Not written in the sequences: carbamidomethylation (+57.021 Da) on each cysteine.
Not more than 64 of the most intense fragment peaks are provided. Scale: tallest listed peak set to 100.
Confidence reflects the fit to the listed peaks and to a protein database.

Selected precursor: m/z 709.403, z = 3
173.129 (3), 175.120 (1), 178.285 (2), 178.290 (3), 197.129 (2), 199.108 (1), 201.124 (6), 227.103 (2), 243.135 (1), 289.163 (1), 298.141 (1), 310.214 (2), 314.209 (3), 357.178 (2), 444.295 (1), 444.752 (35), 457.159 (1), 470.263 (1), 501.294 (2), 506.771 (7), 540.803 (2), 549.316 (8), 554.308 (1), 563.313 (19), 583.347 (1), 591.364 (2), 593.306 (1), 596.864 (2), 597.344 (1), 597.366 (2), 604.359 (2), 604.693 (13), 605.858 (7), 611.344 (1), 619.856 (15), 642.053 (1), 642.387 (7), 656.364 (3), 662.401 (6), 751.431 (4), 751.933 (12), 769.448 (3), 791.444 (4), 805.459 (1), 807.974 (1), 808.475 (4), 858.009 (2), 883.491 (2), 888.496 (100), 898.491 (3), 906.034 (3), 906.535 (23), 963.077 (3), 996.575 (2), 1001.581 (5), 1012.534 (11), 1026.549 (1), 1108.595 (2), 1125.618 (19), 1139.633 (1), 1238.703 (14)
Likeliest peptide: LEKGEVLENLIPEAFAVVR
Match probability: 99%
Modified residues: none
Molecular formula: C97H160N24O29
Share of listed intensity explained: 70%
Protein: Protein translocase subunit SecA (secA, Q8X996)
Protein's organism: Escherichia coli
Observed mass: 2125.187 Da
Annotation: y1 = 175.120; internal PE-CO = 199.108; internal PE = 227.103; b2 = 243.135; internal PEA = 298.141; internal LEN = 357.178; y4 = 444.295; y8++ = 444.752; internal LENL = 470.263; y9++ = 501.294; b9++ = 506.771; b10-H2O++ = 554.308; b10++ = 563.313; y5 = 591.364; y11-H2O++ = 605.858; b11-NH3++ = 611.344; b11++ = 619.856; b6 = 656.364; y6 = 662.401; b7-H2O = 751.431; b7 = 769.448; y7 = 791.444; y8 = 888.496; b8 = 898.491; y9 = 1001.581; b9 = 1012.534; b10-NH3 = 1108.595; b10 = 1125.618; b11 = 1238.703

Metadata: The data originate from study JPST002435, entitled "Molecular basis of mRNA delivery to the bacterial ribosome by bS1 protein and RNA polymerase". Sampled organism(s): Escherichia coli. Experimental condition: fraction: peptide SEC fraction 8. Proteins were digested with trypsin. Recorded with HCD fragmentation (instrument: Orbitrap Fusion Lumos).